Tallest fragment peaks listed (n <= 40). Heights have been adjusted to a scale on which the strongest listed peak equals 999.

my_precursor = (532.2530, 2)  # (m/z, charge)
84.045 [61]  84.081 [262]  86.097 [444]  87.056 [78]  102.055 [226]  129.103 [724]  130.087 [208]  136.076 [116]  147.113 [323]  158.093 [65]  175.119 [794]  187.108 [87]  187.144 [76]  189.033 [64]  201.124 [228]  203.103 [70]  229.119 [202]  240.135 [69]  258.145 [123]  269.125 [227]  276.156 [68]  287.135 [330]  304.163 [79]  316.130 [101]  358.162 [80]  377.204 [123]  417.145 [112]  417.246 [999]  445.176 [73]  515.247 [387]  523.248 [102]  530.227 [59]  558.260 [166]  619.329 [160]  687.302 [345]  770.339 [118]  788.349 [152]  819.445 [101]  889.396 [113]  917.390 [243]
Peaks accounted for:
84.045  imm. E-H2O
86.097  imm. L/I
102.055  a1
158.093  y1-NH3
175.119  y1
287.135  y2-NH3
304.163  y2
358.162  b3
417.246  y3
523.248  prec-H2O²⁺
889.396  b7
Top candidate: (ac)-SLN(deam)W(ox)SLER (confident)
Modified residues: acetylation on the N-terminus, deamidation on N3 and oxidation on W4 | Chemical formula: C46H70N12O17 | Calculated mass: 1062.4982 Da | Observed mass: 1062.491 Da

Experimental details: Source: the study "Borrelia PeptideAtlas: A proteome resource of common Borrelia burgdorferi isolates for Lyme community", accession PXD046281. The sample originates from Borreliella burgdorferi. Sample conditions: run type: fraction series; strain: B31-5A4; extract: total proteome, high pH reversed-phase fractionation; fraction: fraction 6.